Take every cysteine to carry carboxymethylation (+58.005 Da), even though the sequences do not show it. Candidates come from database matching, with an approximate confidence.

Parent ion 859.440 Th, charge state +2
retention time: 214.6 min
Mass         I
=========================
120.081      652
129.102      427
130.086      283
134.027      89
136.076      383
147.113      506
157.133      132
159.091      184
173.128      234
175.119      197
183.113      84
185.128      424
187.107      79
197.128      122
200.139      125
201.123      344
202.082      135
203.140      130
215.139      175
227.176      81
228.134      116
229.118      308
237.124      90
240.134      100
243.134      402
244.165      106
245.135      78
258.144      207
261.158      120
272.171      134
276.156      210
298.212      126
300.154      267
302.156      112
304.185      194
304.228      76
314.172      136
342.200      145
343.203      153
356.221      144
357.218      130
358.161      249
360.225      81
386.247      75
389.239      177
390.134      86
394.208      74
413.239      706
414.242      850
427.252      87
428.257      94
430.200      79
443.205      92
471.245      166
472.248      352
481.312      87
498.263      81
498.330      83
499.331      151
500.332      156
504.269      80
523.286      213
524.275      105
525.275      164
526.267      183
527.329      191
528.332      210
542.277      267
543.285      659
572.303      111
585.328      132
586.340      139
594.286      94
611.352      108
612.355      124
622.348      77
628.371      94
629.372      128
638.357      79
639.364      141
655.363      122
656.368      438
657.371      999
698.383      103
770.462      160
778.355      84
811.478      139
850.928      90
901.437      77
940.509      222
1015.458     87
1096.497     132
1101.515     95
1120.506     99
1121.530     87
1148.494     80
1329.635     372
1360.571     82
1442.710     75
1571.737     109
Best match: RAVEELLECLDLEK
Certainty: 90%
Modifications: only the fixed ones
Intensity explained: 17%
Bond coverage: 8 of 13
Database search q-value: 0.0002
Protein match: Unconventional myosin-XVIIIa (MYO18A, A0A8I3VVV6)
Observed mass: 1716.865 Da
Residues whose order the peaks leave open: R1-L6
Peaks accounted for: y1 at 147.11, y1-H2O at 129.10, b11 at 1329.64, y1-NH3 at 130.09, b8 at 940.51, y2 at 276.16, y2-H2O at 258.14, y3 at 389.24, b7 at 811.48, b13 at 1571.74, b6 at 698.38, b9 at 1101.52, precursor-NH3^2 at 850.93, y6 at 778.36, y4 at 504.27, b12 at 1442.71

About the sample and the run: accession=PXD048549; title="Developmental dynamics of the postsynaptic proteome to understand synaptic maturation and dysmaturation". Species in the dataset: Callithrix jacchus and Mus musculus. The sample: health: normal; time: adult; extract: postsynaptic density fraction. The sample was digested using trypsin. Acquisition: HCD on Q Exactive HF-X.